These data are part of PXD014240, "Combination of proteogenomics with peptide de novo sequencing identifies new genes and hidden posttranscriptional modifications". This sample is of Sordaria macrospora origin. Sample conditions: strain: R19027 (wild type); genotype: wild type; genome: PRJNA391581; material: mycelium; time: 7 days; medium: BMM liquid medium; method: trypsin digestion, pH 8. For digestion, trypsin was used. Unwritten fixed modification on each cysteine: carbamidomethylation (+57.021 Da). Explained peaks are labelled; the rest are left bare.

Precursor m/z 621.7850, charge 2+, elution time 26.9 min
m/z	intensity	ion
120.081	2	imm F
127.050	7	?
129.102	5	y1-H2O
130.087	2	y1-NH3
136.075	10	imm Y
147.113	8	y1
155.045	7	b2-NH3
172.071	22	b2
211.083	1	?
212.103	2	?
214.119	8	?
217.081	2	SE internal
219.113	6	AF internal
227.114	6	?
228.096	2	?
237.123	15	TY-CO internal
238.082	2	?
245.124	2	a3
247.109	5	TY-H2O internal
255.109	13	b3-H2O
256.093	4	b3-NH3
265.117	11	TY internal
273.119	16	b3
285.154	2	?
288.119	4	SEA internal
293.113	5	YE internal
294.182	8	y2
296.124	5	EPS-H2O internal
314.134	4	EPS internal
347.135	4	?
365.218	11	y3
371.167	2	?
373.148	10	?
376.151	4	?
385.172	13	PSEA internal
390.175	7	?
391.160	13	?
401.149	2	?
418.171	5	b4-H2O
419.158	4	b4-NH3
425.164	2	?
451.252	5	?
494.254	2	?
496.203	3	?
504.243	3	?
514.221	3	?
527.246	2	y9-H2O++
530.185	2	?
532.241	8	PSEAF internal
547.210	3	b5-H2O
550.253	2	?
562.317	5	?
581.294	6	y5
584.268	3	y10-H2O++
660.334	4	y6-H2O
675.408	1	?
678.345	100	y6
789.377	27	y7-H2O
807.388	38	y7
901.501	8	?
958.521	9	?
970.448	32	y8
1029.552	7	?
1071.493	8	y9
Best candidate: GNTYEPSEAFK - 0.99
Mods: none
Chemical formula: C55H79N13O20
Mass error: -0.8 ppm
Matched intensity: 77%
Organism: Sordaria macrospora